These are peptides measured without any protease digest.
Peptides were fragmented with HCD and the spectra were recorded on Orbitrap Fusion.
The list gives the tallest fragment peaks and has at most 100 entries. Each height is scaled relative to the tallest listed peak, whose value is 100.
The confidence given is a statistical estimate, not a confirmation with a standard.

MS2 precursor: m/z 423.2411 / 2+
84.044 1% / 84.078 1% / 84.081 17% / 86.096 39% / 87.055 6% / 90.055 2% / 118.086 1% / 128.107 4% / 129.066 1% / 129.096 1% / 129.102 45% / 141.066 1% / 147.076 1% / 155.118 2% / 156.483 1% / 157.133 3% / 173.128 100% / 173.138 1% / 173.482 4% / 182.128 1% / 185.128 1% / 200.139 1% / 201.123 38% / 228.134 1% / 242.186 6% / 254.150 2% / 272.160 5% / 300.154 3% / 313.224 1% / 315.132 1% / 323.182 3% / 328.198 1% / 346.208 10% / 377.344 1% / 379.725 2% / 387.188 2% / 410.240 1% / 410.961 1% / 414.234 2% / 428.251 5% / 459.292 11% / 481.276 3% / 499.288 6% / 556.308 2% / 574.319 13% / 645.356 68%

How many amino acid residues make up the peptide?
Residue count: 9.

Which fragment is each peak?
84.081 = immonium K-NH3, 86.096 = immonium L/I, 90.055 = y1, 129.066 = y2-H2O, 147.076 = y2, 157.133 = int LA-CO, 173.128 = a2, 185.128 = int LA, 200.139 = int KA, 201.123 = b2, 242.186 = int IK, 254.150 = b3-H2O, 272.160 = b3, 300.154 = int LAD, 313.224 = int IKA, 323.182 = y7^2, 328.198 = y4-H2O, 346.208 = y4, 379.725 = y8^2, 387.188 = b4, 414.234 = parent-H2O^2, 428.251 = int ADIK, 459.292 = y5, 556.308 = y6-H2O, 574.319 = y6, 645.356 = y7

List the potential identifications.
  SLADIKAGA 98%

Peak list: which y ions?
y1, y2, y4, y5, y6, y7 and y8.